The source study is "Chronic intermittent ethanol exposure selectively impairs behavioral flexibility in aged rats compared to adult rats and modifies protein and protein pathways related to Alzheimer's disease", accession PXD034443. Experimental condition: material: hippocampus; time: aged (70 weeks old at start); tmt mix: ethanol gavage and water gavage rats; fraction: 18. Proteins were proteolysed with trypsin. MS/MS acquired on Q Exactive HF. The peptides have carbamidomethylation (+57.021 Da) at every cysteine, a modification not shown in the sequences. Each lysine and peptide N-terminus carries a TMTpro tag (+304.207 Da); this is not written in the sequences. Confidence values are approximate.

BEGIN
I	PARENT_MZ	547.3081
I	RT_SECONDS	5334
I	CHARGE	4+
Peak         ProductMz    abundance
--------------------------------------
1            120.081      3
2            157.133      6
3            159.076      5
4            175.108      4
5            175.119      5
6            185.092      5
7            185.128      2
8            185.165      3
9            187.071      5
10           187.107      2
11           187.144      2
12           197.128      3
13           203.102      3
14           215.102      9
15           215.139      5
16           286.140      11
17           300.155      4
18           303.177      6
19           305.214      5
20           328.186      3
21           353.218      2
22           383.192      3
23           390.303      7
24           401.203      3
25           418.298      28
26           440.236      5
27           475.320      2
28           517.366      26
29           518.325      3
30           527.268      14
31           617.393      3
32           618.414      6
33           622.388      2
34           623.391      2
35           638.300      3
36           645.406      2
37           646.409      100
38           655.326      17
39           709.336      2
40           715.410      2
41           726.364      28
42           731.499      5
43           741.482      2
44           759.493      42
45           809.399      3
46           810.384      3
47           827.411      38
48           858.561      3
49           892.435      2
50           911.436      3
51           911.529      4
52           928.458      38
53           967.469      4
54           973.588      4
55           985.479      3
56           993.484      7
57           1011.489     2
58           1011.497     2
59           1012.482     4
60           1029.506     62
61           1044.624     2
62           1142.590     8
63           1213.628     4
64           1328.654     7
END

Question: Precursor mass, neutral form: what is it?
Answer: 2185.203 Da, calculated as (m/z − 1.00728) × 4.

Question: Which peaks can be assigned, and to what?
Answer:
b3: 646.41
y9: 1029.51
b4: 759.49
y8: 928.46
y7: 827.41
b1: 418.30
y6: 726.36
b2: 517.37
y5: 655.33
y4: 527.27
int(VDA): 286.14
int(VD): 215.10
y10: 1142.59
a1: 390.30
y12: 1328.65
a3: 618.41
int(AI-CO): 157.13
y2: 303.18
y1: 175.12
int(DA-CO): 159.08
int(DA): 187.07
y3: 440.24
int(IT): 215.14
int(TT-H2O): 185.09
a4: 731.50
tag ion: 305.21
y9-NH3: 1012.48
y11: 1213.63
int(DAI): 300.16
b6: 973.59
int(TT-CO): 175.11
y7-H2O: 809.40
int(IT-H2O): 197.13
y8-NH3: 911.44
int(TT): 203.10
y7-NH3: 810.38
int(IVD): 328.19
y5-NH3: 638.30
b5: 858.56
int(DAIT): 401.20
y6-NH3: 709.34
int(AI): 185.13
int(VD-CO): 187.11
y9-H2O: 1011.50
int(IT-CO): 187.14
b7: 1044.62
b4-H2O: 741.48

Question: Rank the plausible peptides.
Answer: IVEIVDAITTTAQSHQR
Chance of being right: 99%

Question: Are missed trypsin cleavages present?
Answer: Missed sites: 0.

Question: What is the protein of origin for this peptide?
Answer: ATP-dependent 6-phosphofructokinase, muscle type (Pfkm, P47858), residues 185 to 201.

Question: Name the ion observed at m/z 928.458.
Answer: Peak at m/z 928.458, assigned y8: the last 8 residues (TTAQSHQR), charge 1+.

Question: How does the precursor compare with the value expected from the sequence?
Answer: The error is +0.3 ppm relative to the theoretical m/z of 547.3080.